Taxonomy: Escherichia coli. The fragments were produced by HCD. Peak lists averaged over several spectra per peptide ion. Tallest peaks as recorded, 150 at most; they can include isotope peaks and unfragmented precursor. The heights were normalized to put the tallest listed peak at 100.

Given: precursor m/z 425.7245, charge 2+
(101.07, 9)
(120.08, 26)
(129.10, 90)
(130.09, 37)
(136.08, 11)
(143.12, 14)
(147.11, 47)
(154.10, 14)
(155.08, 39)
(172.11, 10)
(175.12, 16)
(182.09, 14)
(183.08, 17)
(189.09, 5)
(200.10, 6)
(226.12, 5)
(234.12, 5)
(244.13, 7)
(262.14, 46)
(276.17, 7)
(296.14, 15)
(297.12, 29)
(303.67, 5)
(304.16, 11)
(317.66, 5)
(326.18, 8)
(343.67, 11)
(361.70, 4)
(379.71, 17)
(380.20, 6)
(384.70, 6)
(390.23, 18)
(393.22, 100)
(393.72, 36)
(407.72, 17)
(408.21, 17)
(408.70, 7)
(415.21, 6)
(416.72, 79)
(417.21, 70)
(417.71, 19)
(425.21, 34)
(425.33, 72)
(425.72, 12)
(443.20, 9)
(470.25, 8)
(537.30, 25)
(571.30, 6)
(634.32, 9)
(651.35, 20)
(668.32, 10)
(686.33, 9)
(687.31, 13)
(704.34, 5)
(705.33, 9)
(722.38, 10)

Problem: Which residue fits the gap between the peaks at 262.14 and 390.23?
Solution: Between the peaks lies a gap of 128.09, matching lysine (K), for which the residue mass is 128.09.

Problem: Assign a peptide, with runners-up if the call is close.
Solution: QANFKDK - 0.99

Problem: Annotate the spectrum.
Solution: a(1)+ = 101.07; imm. F = 120.08; y(1)-H2O+ = 129.10; y(1)-NH3+ = 130.09; y(1)+ = 147.11; a(2)+ = 172.11; b(2)-H2O+ = 182.09; b(2)-NH3+ = 183.08; b(2)+ = 200.10; y(2)-H2O+ = 244.13; y(2)+ = 262.14; int FK = 276.17; b(3)-H2O+ = 296.14; b(3)-NH3+ = 297.12; y(5)-NH3++ = 317.66; y(5)++ = 326.18; b(6)-H2O++ = 343.67; y(6)++ = 361.70; y(3)+ = 390.23; precursor-H2O++ = 416.72; precursor-NH3++ = 417.21; precursor-NH3++ M+1 = 417.71; b(4)-H2O+ = 443.20; y(4)+ = 537.30; b(5)-H2O+ = 571.30; y(5)-NH3+ = 634.32; y(5)+ = 651.35; b(6)-H2O+ = 686.33; b(6)-NH3+ = 687.31; b(6)+ = 704.34; y(6)+ = 722.38

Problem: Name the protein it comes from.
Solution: Acid stress chaperone HdeA (hdeA, P0AES9), residues 92 to 98.